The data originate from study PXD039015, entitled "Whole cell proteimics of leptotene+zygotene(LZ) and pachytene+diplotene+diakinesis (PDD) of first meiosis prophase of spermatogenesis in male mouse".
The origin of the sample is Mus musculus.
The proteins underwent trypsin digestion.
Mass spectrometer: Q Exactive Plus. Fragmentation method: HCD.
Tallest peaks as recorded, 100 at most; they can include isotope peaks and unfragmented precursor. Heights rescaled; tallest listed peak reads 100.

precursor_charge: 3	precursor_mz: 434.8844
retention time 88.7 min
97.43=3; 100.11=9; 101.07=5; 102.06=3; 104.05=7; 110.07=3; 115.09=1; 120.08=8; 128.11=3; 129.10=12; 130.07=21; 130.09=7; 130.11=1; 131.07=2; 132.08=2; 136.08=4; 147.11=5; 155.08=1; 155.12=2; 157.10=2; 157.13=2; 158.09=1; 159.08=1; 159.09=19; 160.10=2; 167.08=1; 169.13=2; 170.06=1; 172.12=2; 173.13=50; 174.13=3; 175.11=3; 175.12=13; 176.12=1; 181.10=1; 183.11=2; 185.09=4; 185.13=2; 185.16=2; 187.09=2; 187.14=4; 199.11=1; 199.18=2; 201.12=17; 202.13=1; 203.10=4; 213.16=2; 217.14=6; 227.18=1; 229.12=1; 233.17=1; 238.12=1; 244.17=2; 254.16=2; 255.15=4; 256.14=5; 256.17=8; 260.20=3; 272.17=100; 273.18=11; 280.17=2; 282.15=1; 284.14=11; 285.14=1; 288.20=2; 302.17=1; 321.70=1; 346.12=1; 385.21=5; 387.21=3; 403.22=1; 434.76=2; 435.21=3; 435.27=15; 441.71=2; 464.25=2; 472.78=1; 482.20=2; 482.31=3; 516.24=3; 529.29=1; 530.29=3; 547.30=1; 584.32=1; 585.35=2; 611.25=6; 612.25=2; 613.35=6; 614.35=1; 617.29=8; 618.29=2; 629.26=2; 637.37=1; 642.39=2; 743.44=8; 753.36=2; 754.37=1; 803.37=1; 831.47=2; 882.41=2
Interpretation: TVTTPWTEDPR [confident]
Chemical formula: C57H87N15O20
Error: +4.7 ppm
Intensity explained: 56%
Bonds covered: 8 of 10
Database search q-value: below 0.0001
From protein: Scm polycomb group protein like 2 (Scml2, B1AVB3)
Organism: Mus musculus
Observed mass: 1301.631 Da
Assignments:
102.06 immonium E
158.09 y1-NH3
159.09 immonium W
160.10 immonium W isotope
173.13 a2
174.13 a2 isotope
175.11 internal TT-CO
175.12 y1
176.12 y1 isotope
181.10 internal TP-H2O
183.11 b2-H2O
185.09 internal TT-H2O
199.11 internal TP
201.12 b2
202.13 b2 isotope
203.10 internal TT
254.16 y2-H2O
255.15 y2-NH3
256.14 internal PW-CO
272.17 y2
273.18 y2 isotope
284.14 internal PW
285.14 internal PW isotope
302.17 b3
346.12 internal TED
385.21 b4-H2O
403.22 b4
441.71 y7-H2O++
516.24 y4
617.29 y5
618.29 y5 isotope
629.26 internal PWTED
803.37 y6
882.41 y7-H2O